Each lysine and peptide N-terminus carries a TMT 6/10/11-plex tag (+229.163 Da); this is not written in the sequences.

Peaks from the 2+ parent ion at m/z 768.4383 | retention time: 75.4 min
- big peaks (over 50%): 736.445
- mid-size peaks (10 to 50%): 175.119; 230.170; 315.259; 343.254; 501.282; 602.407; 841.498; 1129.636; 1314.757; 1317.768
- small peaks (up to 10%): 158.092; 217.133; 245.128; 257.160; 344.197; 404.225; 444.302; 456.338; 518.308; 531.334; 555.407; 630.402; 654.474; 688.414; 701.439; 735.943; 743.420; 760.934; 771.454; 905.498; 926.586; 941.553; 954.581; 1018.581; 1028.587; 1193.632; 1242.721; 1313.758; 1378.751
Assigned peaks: 175.12 y1 | 518.31 y4 | 688.41 y6 | 1193.63 y11 | 343.25 b1 | 444.30 b2 | 531.33 b3 | 630.40 b4 | 701.44 b5 | 905.50 b7 | 1018.58 b8 | 158.09 y1-NH3 | 257.16 y2-NH3 | 404.23 y3-NH3 | 501.28 y4-NH3 | 771.45 y7-CH4SO | 941.55 y9-CH4SO | 1028.59 y10-CH4SO | 1129.64 y11-CH4SO | 841.50 b7-CH4SO | 954.58 b8-CH4SO | 315.26 a1 | 602.41 a4 | 736.45 parent-CH4SO++ | 344.20 internal PFV | 230.17 tag ion
Putative IDs:
#1 LTSVAM[Oxidation]GIPFVR [0.99]
Mods: oxidation on M6
Elemental formula: C67[13C]4H119N16[15N]O18S
Theoretical neutral mass: 1534.8744 Da
Precursor mass error: -8.1 ppm
Share of listed intensity explained: 80%
Cleavages seen: 9 of 11
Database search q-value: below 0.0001
Observed mass: 1534.862 Da
Order taken from the database: P9-V11

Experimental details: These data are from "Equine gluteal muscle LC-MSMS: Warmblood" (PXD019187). Organism: Equus caballus. Conditions of this sample: strain: Warmblood; material: gluteus medius muscle; mixed groups: myofibrillar myopathy and control horses in one TMT10 set; extract: RIPA buffer protein extract, tryptic peptides. The digesting enzyme was trypsin. Measured on Q Exactive HF.